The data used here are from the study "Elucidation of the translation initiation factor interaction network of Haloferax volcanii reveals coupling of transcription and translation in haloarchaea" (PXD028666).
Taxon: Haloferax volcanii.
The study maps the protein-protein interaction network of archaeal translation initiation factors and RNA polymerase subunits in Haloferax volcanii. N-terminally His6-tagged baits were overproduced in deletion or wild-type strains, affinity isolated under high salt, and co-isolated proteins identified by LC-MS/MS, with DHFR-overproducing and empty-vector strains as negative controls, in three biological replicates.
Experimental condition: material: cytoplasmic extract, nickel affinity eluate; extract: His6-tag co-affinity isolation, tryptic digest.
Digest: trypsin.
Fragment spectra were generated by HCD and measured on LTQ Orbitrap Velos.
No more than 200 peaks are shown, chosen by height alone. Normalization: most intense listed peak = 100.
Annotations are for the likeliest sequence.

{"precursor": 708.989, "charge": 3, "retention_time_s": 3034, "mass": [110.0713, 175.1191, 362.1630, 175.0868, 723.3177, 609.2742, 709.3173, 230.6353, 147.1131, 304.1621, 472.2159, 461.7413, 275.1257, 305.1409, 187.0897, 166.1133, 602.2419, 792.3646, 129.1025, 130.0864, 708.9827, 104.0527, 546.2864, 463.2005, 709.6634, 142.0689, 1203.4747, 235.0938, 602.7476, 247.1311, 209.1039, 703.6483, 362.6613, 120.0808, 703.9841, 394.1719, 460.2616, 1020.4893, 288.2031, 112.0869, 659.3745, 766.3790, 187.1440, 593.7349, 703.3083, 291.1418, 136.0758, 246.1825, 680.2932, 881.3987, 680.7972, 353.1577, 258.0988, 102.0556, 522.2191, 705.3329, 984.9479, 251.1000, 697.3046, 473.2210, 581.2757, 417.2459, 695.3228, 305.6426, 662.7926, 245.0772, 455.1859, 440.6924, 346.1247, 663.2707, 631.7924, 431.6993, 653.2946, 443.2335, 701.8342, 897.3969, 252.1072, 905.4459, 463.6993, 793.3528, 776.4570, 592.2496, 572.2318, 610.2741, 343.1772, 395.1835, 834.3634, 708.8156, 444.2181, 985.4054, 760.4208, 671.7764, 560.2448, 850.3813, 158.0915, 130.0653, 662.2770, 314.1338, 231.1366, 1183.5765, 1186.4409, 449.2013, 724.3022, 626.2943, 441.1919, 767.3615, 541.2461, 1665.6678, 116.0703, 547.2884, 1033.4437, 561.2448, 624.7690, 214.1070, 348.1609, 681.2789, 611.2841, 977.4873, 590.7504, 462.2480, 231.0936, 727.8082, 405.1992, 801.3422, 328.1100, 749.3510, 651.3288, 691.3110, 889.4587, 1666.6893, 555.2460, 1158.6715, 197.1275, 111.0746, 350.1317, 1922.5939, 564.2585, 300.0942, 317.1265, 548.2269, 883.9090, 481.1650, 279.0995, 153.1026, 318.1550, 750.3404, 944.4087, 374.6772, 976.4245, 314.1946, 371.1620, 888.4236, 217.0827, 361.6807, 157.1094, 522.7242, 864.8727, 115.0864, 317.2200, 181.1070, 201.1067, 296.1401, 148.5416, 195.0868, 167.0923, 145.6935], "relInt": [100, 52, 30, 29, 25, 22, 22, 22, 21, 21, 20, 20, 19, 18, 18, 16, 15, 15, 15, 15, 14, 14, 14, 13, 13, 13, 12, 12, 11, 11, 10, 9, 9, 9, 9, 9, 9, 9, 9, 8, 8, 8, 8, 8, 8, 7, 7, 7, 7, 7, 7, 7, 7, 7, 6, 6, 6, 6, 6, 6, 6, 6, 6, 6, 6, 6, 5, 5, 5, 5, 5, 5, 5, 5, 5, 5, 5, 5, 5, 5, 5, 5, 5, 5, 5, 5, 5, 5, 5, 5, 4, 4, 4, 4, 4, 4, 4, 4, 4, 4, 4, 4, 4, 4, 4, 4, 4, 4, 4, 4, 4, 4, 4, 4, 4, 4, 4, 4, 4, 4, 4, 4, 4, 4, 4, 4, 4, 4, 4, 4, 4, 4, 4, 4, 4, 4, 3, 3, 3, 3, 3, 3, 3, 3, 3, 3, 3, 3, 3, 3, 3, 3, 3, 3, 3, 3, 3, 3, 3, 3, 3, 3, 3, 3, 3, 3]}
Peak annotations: 175.1191: y1+, 166.1133: y2++, 460.2616: y3+, 230.6353: y3++, 361.6807: y5++, 405.1992: y6++, 461.7413: y7++, 343.1772: b3+, 472.2159: b4+, 609.2742: b5+, 305.1409: b5++, 723.3177: b6+, 362.1630: b6++, 463.2005: b7++, 1203.4747: b9+, 602.2419: b9++, 157.1094: y1-H2O+, 158.0915: y1-NH3+, 314.1946: y2-NH3+, 443.2335: y3-NH3+, 705.3329: y5-NH3+, 792.3646: y6-NH3+, 905.4459: y7-NH3+, 750.3404: y11-NH3++, 976.4245: y15-NH3++, 455.1859: b4-NH3+, 592.2496: b5-NH3+, 353.1577: b6-H2O++, 593.7349: b9-NH3++, 444.2181: a4+, 581.2757: a5+, 695.3228: a6+, 703.3083: parent-NH3+++, 217.0827: internal-DE-CO, 245.0772: internal-DE, 252.1072: internal-HN, 279.0995: internal-YD, 317.1265: internal-NW[Oxidation], 102.0556: imm(E), 110.0713: imm(H), 112.0869: imm(R-NH3), 120.0808: imm(F), 136.0758: imm(Y), 111.0746: imm(H) M+1, 231.1366: y3++ M+1, 305.6426: b5++ M+1, 362.6613: b6++ M+1, 463.6993: b7++ M+1, 473.2210: b4+ M+1, 602.7476: b9++ M+1, 610.2741: b5+ M+1, 703.6483: parent-NH3+++ M+1, 703.9841: parent-NH3+++ M+2
Interpretation: RGEEHNW[Oxidation]YDLSFDERR [probable, 90%]
Monoisotopic mass: 2123.9409 Da
Bond coverage: 11 of 15
Neutral mass: 2123.945 Da
Order taken from the database: R1-E3, Y8-D9, F12-D13